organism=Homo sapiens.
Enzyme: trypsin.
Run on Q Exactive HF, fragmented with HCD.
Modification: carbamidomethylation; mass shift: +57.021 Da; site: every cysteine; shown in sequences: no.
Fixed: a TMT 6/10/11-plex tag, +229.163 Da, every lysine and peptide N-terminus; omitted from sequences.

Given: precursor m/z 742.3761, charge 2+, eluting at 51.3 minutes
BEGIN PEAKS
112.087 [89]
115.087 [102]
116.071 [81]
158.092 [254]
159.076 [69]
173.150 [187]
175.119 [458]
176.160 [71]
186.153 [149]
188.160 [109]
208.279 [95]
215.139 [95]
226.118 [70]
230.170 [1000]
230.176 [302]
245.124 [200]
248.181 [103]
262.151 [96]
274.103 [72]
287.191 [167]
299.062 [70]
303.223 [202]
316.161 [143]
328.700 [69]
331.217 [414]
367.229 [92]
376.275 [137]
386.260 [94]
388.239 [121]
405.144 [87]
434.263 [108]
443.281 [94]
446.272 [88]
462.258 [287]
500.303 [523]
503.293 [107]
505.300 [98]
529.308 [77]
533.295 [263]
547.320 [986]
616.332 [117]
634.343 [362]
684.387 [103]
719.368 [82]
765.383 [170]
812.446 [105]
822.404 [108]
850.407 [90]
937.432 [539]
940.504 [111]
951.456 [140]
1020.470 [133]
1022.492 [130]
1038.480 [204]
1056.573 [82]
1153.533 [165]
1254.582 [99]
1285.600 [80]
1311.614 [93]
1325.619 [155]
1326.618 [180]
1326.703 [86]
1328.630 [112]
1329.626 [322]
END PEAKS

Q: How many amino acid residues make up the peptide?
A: Peptide length = 12 residues.

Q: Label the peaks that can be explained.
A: 175.12 y_1 +R; 262.15 y_2 +S; 446.27 y_4 +LA; 547.32 y_5 +T; 719.37 y_7 +GD; 850.41 y_8 +M; 951.46 y_9 +T; 1022.49 y_10 +A; 1153.53 y_11 +M; 331.22 b_1 +T; 462.26 b_2 +M; 533.30 b_3 +A; 634.34 b_4 +T; 765.38 b_5 +M; 822.40 b_6 +G; 937.43 b_7 +D; 1038.48 b_8 +T; 158.09 y_1-17; 245.12 y_2-17; 316.16 y_3-17; 529.31 y_5-18; 616.33 b_4-18; 1020.47 b_8-18; 303.22 a_1; 434.26 a_2; 505.30 a_3; 159.08 internal AS; 215.14 internal TL; 274.10 internal GDT; 405.14 internal TMGD; 112.09 immonium R-17; 230.17 tag ion

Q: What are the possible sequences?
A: TMATMGDTLASR
Assignment confidence: high

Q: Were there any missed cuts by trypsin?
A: No, none.